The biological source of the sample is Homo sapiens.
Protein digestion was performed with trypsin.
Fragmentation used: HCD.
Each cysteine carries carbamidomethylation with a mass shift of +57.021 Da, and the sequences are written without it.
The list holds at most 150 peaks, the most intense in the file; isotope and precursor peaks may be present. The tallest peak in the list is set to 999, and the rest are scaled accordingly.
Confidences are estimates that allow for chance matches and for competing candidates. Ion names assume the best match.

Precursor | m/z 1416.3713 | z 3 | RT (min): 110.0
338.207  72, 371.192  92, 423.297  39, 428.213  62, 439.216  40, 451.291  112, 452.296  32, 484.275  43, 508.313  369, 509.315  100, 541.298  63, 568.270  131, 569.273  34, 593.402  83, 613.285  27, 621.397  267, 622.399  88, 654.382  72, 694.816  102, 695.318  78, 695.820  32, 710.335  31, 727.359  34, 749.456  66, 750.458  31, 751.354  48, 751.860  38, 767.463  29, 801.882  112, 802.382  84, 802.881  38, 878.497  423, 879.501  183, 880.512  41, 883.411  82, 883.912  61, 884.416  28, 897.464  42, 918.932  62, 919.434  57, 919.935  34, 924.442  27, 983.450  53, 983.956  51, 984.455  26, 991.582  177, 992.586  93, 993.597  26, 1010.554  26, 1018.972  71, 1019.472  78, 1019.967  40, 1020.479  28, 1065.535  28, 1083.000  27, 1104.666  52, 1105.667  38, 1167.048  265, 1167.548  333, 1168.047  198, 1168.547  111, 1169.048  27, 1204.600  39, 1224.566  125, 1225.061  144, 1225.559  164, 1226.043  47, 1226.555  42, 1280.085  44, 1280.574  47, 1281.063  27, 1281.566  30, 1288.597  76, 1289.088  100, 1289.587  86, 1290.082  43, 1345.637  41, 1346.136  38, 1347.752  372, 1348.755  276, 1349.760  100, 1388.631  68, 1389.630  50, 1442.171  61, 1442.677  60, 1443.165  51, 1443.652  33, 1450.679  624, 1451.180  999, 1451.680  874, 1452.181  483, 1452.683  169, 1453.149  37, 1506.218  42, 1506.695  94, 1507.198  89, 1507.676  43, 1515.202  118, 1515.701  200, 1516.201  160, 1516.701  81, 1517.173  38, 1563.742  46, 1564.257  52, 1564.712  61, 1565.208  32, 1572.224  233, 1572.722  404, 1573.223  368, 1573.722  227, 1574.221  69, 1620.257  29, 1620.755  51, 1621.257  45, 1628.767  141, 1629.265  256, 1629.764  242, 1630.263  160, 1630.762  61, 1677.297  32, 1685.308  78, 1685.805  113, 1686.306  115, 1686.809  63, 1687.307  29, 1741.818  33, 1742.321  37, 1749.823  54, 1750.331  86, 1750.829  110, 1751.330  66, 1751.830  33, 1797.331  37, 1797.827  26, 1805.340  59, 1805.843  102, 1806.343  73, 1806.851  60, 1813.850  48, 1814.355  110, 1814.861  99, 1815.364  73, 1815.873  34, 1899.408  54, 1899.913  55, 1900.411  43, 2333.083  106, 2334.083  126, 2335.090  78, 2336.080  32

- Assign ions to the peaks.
  439.216  y3
1065.535  y8
613.285  y9++
1388.631  y10
694.816  y10++
751.354  y11++
801.882  y12++
883.411  y13++
918.932  y14++
983.450  y15++
1018.972  y16++
1083.000  y17++
2333.083  y19
1167.048  y19++
1224.566  y20++
1288.597  y21++
1450.679  y24++
1515.202  y25++
1572.224  y26++
1628.767  y27++
1685.308  y28++
1749.823  y29++
1813.850  y30++
338.207  b3
451.291  b4
508.313  b5
621.397  b6
749.456  b7
878.497  b8
991.582  b9
1104.666  b10
1347.752  b12
1280.085  y21-NH3++
1442.171  y24-NH3++
1506.695  y25-NH3++
1620.257  y27-NH3++
1805.340  y30-NH3++
423.297  a4
593.402  a6
371.192  IQE internal
428.213  GIQE internal
484.275  IQEL internal
568.270  PNIQD internal
452.296  b4 iso1
509.315  b5 iso1
569.273  PNIQD internal iso1
622.399  b6 iso1
695.318  y10++ iso1
695.820  y10++ iso2
750.458  b7 iso1
751.860  y11++ iso1
802.382  y12++ iso1
802.881  y12++ iso2
879.501  b8 iso1
880.512  b8 iso2
883.912  y13++ iso1
884.416  y13++ iso2
919.434  y14++ iso1
919.935  y14++ iso2
983.956  y15++ iso1
984.455  y15++ iso2
992.586  b9 iso1
993.597  b9 iso2
1019.472  y16++ iso1
1019.967  y16++ iso2
1105.667  b10 iso1
1167.548  y19++ iso1
1168.047  y19++ iso2
1168.547  y19++ iso3
1225.061  y20++ iso1
1225.559  y20++ iso2
1289.088  y21++ iso1
1289.587  y21++ iso2
1290.082  y21++ iso3
1348.755  b12 iso1
1349.760  b12 iso2
1389.630  y10 iso1
1442.677  y24-NH3++ iso1
1451.180  y24++ iso1
1451.680  y24++ iso2
1452.181  y24++ iso3
1507.198  y25-NH3++ iso1
1515.701  y25++ iso1
1516.201  y25++ iso2
1516.701  y25++ iso3
1572.722  y26++ iso1
1573.223  y26++ iso2
1573.722  y26++ iso3
1620.755  y27-NH3++ iso1
1621.257  y27-NH3++ iso2
1629.265  y27++ iso1
1629.764  y27++ iso2
1630.263  y27++ iso3
1685.805  y28++ iso1
1686.306  y28++ iso2
1686.809  y28++ iso3
1750.331  y29++ iso1
1750.829  y29++ iso2
1751.330  y29++ iso3
1805.843  y30-NH3++ iso1
1806.343  y30-NH3++ iso2
1806.851  y30-NH3++ iso3
1814.355  y30++ iso1
1814.861  y30++ iso2
1815.364  y30++ iso3
2334.083  y19 iso1
2335.090  y19 iso2
2336.080  y19 iso3

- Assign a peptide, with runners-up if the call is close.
  [Gln->pyro-Glu]-QILLGIQELLNEPNIQDPAQAEAYTIYCQNRVEYEK
Confidence in the match: 99%

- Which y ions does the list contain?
  y3, y8, y9, y10, y11, y12, y13, y14, y15, y16, y17, y19, y20, y21, y24, y25, y26, y27, y28, y29 and y30.